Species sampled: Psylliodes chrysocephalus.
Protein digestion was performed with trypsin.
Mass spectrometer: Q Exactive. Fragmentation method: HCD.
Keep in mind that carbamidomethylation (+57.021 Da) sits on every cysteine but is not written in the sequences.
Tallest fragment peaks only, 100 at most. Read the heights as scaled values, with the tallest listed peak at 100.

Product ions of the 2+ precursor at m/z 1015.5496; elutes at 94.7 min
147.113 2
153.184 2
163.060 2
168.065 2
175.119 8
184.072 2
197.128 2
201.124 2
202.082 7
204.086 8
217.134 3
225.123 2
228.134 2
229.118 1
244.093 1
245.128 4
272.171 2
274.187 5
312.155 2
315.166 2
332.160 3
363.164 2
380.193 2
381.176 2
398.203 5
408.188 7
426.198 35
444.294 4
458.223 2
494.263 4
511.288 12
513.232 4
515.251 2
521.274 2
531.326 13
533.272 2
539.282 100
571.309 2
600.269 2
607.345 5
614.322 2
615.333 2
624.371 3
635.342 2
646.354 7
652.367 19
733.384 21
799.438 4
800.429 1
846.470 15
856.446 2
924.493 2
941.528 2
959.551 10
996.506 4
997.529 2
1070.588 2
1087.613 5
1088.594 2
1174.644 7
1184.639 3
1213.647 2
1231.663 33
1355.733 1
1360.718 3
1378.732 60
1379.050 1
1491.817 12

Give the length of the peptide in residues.
It has 19 residues.

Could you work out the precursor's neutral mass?
It comes to 2029.085 Da, via (m/z − 1.00728) × 2.

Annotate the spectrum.
175.119 → y_1
184.072 → internal-SN-H2O
197.128 → a_2
201.124 → internal-LS
202.082 → internal-SN
225.123 → b_2
228.134 → internal-NL
274.187 → y_2
312.155 → b_3
315.166 → internal-LSN
398.203 → a_4
408.188 → b_4-H2O
426.198 → b_4
444.294 → y_4
511.288 → a_5
521.274 → b_5-H2O
531.326 → y_5
539.282 → b_5
624.371 → a_6
635.342 → b_6-NH3
646.354 → y_6
652.367 → b_6
733.384 → y_7
799.438 → b_7
846.470 → y_8
959.551 → y_9
1070.588 → y_10-NH3
1087.613 → y_10
1174.644 → y_11
1184.639 → b_11
1213.647 → y_12-H2O
1231.663 → y_12
1360.718 → y_13-H2O
1378.732 → y_13
1491.817 → y_14

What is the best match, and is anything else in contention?
(-17.03)-QLSNLIFGSQLLSDSGLVR
Confidence: high, 99%

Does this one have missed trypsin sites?
Zero missed sites.

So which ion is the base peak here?
m/z 539.282: b_5, the first 5 residues (QLSNL), charge 1+.